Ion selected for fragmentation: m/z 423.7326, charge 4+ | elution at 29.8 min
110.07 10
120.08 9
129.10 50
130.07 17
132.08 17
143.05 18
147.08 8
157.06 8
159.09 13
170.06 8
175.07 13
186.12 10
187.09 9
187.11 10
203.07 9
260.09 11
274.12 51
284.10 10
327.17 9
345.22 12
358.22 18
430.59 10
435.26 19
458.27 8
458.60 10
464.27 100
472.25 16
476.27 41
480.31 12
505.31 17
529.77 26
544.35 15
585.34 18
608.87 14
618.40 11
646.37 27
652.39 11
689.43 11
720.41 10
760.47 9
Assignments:
ion	m/z
y4	505.31
y5 +L	618.40
y6 +A	689.43
y6++	345.22
y7 +A	760.47
y9++ +AK	480.31
y10++ +K	544.35
y11++ +E	608.87
y12++ +S	652.39
y12+++	435.26
y13+++ +S	464.27
b2-H2O	284.10
a2	274.12
SS-CO internal	147.08
SS-H2O internal	157.06
SS internal	175.07
Imm-W	159.09
Top hit: DWSSEKAKAALKRTT
Assignment confidence: 99%
Modified residues: none
Monoisotopic mass: 1690.9002 Da
Error: +0.6 ppm
Bond coverage: 9 of 14
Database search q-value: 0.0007
Taxon: Homo sapiens
Measured neutral mass: 1690.901 Da

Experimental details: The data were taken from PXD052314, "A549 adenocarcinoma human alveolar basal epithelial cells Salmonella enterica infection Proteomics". Species listed for the study: Escherichia coli and Homo sapiens. The sample: strain: A549; material: cells. The analysis was done without digesting the sample with a protease. Run on Orbitrap Exploris 480, fragmented with HCD.